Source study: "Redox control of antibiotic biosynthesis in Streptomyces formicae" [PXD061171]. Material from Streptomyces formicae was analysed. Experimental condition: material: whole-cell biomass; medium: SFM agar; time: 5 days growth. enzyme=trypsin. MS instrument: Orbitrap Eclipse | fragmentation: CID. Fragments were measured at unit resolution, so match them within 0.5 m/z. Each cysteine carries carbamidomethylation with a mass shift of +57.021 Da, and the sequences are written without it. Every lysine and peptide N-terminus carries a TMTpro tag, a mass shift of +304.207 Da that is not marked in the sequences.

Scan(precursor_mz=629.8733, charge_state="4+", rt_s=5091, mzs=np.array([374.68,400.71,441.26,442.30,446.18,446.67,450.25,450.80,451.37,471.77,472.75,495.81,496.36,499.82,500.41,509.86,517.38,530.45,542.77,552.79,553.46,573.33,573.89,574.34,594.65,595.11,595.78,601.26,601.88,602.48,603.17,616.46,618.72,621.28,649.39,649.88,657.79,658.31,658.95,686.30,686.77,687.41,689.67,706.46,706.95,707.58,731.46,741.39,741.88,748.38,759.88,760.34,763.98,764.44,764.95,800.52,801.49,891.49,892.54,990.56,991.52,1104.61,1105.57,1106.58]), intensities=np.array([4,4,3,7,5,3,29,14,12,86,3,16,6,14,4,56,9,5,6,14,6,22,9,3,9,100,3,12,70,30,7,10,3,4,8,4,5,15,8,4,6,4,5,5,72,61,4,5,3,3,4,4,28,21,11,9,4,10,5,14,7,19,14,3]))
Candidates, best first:
1. LVVDCVNPLGFDKK, 99%
Chemical formula: C96[13C]21H193N21[15N]6O30S
Error: -0.5 ppm
Cleavages seen: 11 of 13
Neutral mass: 2515.464 Da
Annotation:
- 471.77: y7^3
- 706.95: y7^2
- 509.86: y8^3
- 763.98: y8^2
- 573.33: y4^2
- 1104.61: b7
- 495.81: b6^2
- 658.31: b9^2 or y6^2
- 990.56: b6
- 552.79: b7^2
- 1105.57: b7 M+1
- 499.82: y3^2
- 601.26: b8^2
- 451.37: y1
- 891.49: b5
- 616.46: b3
- 517.38: b2
- 442.30: y2^2
- 892.54: b5 M+1
- 731.46: b4
- 759.88: b11^2